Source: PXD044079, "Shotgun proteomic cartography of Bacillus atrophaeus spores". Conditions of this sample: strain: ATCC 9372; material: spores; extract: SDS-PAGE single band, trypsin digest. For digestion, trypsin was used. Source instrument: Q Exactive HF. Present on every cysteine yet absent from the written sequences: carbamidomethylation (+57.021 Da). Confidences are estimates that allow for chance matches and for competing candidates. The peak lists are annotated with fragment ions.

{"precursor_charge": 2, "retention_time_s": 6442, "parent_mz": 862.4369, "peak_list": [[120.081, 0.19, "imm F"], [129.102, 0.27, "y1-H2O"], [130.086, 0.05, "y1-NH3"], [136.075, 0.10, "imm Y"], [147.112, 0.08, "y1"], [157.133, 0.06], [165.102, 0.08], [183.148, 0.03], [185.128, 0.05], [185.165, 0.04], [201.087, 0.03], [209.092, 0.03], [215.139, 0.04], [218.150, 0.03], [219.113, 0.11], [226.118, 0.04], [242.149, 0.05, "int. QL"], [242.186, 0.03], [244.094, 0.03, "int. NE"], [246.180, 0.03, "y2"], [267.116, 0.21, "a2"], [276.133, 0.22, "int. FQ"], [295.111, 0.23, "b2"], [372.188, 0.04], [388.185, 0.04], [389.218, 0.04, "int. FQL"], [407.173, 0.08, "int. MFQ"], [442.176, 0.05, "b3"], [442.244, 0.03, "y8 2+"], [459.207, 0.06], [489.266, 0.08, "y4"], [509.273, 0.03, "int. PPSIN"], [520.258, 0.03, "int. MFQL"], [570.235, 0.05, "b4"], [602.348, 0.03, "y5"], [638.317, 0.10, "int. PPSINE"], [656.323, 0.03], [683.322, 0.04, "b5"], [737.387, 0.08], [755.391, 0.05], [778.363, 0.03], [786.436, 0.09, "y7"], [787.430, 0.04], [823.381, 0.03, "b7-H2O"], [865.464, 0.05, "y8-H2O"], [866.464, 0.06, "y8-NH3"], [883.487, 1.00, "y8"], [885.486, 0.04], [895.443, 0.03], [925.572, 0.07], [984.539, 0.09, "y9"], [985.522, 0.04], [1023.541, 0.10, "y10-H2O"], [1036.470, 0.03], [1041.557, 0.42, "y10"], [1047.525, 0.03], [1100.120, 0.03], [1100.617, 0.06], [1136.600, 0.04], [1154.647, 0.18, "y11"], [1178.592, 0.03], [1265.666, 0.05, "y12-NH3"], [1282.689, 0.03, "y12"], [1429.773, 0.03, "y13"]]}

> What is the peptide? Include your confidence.
#1 YMFQLGTPPSINEVK - 0.99

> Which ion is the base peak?
m/z 883.487 represents y8, namely the last 8 residues (PPSINEVK), charge 1+.